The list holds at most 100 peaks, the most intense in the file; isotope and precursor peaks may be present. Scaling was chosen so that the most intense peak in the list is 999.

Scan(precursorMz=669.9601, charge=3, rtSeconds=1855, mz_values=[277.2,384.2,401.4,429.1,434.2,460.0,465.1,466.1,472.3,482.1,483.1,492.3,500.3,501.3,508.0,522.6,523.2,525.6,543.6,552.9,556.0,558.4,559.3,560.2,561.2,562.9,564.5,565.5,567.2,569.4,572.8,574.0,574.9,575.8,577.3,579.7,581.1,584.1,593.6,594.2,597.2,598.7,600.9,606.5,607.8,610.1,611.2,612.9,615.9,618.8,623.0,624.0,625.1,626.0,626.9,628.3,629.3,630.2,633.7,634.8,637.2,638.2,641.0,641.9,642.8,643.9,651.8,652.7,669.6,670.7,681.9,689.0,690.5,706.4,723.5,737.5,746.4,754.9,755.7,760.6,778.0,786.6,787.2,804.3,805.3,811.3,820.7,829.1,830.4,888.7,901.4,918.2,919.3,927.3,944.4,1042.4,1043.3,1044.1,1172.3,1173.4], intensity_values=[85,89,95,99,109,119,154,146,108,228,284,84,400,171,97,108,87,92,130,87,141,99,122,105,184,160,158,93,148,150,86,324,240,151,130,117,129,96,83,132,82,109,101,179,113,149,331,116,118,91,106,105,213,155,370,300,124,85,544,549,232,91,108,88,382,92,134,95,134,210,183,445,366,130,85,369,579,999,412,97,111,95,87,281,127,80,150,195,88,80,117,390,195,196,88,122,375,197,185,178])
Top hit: TNNAVQQNGYNDDGNEVR (confident, 99%)
PTMs: none
Formula: C79H122N28O34
Calculated mass: 2006.8678 Da
Precursor error: -4.7 ppm
Bonds covered: 8 of 17
Species: Pseudomonas putida
Neutral mass: 2006.858 Da
Order taken from the database: T1-V5, N8-G9, N11-D12, N15-R18
Annotated peaks: 754.9 = y13++, 746.4 = b14++, 689.0 = y6, 500.3 = b5, 918.2 = y8, 626.9 = y11++, 690.5 = y12++, 611.2 = b6-NH3, 574.0 = y5, 628.3 = b6, 804.3 = y7 or y14++, 482.1 = b5-H2O, 927.3 = b9, 919.3 = y8 iso1, 501.3 = b5 iso1, 629.3 = b6 iso1, 888.7 = y16-NH3++

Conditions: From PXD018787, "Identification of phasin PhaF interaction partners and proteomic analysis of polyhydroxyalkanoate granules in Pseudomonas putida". Source species: Pseudomonas putida KT2440. Pull-down eluates or isolated PHA granules run briefly on SDS-PAGE, two gel slices trypsin-digested; nanoLC on Acclaim PepMap C18 (110 min gradient), LTQ-Orbitrap Velos positive mode, top-15 CID. Recorded for this sample: strain: KT2440; material: PHA granules; medium: M63 nitrogen-limited minimal medium with 15 mM sodium octanoate; time: 24 hours; extract: glycerol gradient granule isolation. Protease used: trypsin. Recorded with CID fragmentation (instrument: LTQ Orbitrap Velos). Expect fragment mass errors of up to 0.5 m/z.